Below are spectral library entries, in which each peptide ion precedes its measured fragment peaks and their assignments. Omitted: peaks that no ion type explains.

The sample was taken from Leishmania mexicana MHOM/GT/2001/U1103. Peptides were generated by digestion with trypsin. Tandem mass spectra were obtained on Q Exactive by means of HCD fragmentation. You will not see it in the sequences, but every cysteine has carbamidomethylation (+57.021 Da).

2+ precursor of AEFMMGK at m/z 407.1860
186.123 | 184 (y2-H2O)
187.108 | 57 (y2-NH3)
201.087 | 320 (b2)
204.134 | 999 (y2)
225.098 | 230 (y4-NH3 2+)
235.093 | 87 (int(MM-CO))
249.123 | 110 (int(EF-CO))
251.121 | 524 (int(FM-CO))
263.089 | 44 (int(MM))
277.118 | 135 (int(EF))
279.116 | 299 (int(FM))
320.109 | 47 (int(MMG))
335.174 | 939 (y3)
348.156 | 40 (b3)
466.215 | 367 (y4)
613.283 | 293 (y5)
724.314 | 39 (y6-H2O)
742.324 | 55 (y6)
Reliability: 99%

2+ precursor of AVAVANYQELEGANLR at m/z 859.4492
186.087 | 93 (int(AN))
228.134 | 59 (int(NL))
242.150 | 999 (b3)
258.108 | 62 (int(QE))
270.181 | 59 (int(VAV))
278.114 | 60 (int(NY))
288.203 | 71 (y2)
292.129 | 62 (int(YQ))
313.223 | 139 (a4)
341.218 | 147 (b4)
349.149 | 81 (int(ANY))
402.245 | 80 (y3)
473.282 | 61 (y4)
530.304 | 535 (y5)
659.346 | 303 (y6)
772.431 | 425 (y7)
901.471 | 436 (y8)
1011.523 | 89 (y9-H2O)
1012.503 | 186 (y9-NH3)
1029.530 | 474 (y9)
1192.597 | 423 (y10)
1289.618 | 130 (y11-NH3)
1306.639 | 509 (y11)
1360.645 | 108 (y12-NH3)
1377.678 | 727 (y12)
1476.752 | 97 (y13)
1547.783 | 86 (y14)
Reliability: 99%

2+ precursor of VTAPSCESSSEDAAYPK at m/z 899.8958
183.113 | 537 (b2-H2O)
185.092 | 102 (int(PS))
201.123 | 44 (b2)
226.154 | 210 (y2-H2O)
244.165 | 999 (y2)
248.070 | 81 (int(SC))
254.149 | 153 (b3-H2O)
256.128 | 44 (int(APS))
290.080 | 93 (int(CE))
327.112 | 190 (int(PSC-H2O))
345.124 | 108 (int(PSC))
377.113 | 110 (int(SCE))
407.228 | 273 (y3)
478.267 | 105 (y4)
549.305 | 171 (y5)
561.200 | 100 (int(PSCES))
664.336 | 38 (y6)
764.314 | 150 (y14 2+)
793.375 | 40 (y7)
880.399 | 115 (y8)
967.425 | 160 (y9)
1054.464 | 352 (y10)
1183.508 | 142 (y11)
1343.547 | 166 (y12)
1430.575 | 167 (y13)
1527.632 | 136 (y14)
Reliability: 99%

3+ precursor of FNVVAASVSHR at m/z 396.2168
186.124 | 554 (int(NV-CO))
199.144 | 178 (int(VV))
212.103 | 110 (int(AAS-H2O))
214.118 | 258 (int(NV))
225.098 | 286 (int(SH))
230.113 | 92 (int(AAS))
234.123 | 111 (a2)
245.092 | 276 (b2-NH3)
262.119 | 759 (b2)
295.150 | 138 (y2-NH3)
312.178 | 233 (y2)
361.187 | 162 (b3)
382.183 | 250 (y3-NH3)
399.210 | 989 (y3)
498.278 | 314 (y4)
568.282 | 128 (y5-NH3)
585.311 | 859 (y5)
656.346 | 714 (y6)
709.373 | 108 (y7-H2O)
710.360 | 266 (y7-NH3)
727.385 | 999 (y7)
826.454 | 338 (y8)
Reliability: 99%

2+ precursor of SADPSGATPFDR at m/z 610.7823
185.092 | 222 (int(PS))
187.072 | 45 (int(AD))
213.087 | 59 (int(DP))
224.103 | 58 (int(PSG-H2O))
242.113 | 73 (int(PSG))
274.104 | 171 (b3)
300.118 | 48 (int(DPS))
313.151 | 87 (int(PSGA))
360.156 | 51 (int(PFD))
414.200 | 52 (int(PSGAT))
474.235 | 126 (y9 2+)
517.240 | 204 (y4-NH3)
534.267 | 519 (y4)
618.294 | 62 (y5-NH3)
635.314 | 271 (y5)
706.351 | 174 (y6)
763.372 | 648 (y7)
832.398 | 94 (y8-H2O)
850.404 | 999 (y8)
929.450 | 58 (y9-H2O)
947.458 | 651 (y9)
Reliability: 99%